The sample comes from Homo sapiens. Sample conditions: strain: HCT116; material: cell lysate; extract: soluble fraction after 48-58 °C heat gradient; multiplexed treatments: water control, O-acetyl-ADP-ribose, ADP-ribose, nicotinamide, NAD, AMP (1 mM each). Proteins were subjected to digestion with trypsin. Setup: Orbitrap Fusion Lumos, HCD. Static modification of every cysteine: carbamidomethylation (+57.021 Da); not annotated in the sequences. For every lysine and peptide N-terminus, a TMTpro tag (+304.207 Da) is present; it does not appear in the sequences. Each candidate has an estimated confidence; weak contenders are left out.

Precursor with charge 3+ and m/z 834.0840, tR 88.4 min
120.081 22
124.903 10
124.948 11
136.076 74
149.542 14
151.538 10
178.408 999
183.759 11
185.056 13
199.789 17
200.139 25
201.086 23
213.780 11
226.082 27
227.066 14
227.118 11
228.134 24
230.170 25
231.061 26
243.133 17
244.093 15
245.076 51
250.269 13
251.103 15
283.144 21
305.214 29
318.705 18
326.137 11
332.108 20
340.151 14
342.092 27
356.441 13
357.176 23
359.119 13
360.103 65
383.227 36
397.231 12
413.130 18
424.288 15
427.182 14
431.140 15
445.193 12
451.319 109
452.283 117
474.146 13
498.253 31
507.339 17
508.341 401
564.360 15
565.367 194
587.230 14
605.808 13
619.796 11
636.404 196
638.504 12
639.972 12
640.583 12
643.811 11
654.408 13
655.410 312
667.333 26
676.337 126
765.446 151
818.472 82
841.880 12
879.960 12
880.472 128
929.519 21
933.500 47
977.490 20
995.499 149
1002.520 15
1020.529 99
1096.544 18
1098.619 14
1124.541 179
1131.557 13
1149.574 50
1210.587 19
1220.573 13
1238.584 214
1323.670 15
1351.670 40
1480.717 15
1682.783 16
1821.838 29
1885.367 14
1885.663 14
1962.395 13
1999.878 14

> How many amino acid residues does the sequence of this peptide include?
16 residues long.

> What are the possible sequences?
FIAEDDENLESDYFGK 0.99

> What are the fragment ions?
- y1 +K, 451.319
- y2 +G, 508.341
- y3 +F, 655.410
- y4 +Y, 818.472
- y5 +D, 933.500
- y6 +S, 1020.529
- y7 +E, 1149.574
- b1 +F, 452.283
- b2 +I, 565.367
- b3 +A, 636.404
- b4 +E, 765.446
- b5 +D, 880.472
- b6 +D, 995.499
- b7 +E, 1124.541
- b8 +N, 1238.584
- b9 +L, 1351.670
- b10 +E, 1480.717
- b12 +SD, 1682.783
- y6-H2O, 1002.520
- y7-H2O, 1131.557
- b6-H2O, 977.490
- b8-H2O, 1220.573
- a1, 424.288
- a7, 1096.544
- a8, 1210.587
- a9, 1323.670
- internal NL-CO, 200.139
- internal AE, 201.086
- internal EN-H2O, 226.082
- internal ED-H2O, 227.066
- internal NL, 228.134
- internal DD, 231.061
- internal LE, 243.133
- internal EN, 244.093
- internal ED, 245.076
- internal ESD, 332.108
- internal EDD-H2O, 342.092
- internal ENL, 357.176
- internal DEN, 359.119
- internal EDD, 360.103
- internal AEDD, 431.140
- internal LESD, 445.193
- internal DDEN, 474.146
- immonium F, 120.081
- immonium Y, 136.076
- cleaved tag, 305.214

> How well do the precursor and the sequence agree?
The calculated m/z is 834.0840, so the error is 0.0 ppm.

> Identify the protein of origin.
Interleukin-18 (IL18, Q14116), residues 25 to 40.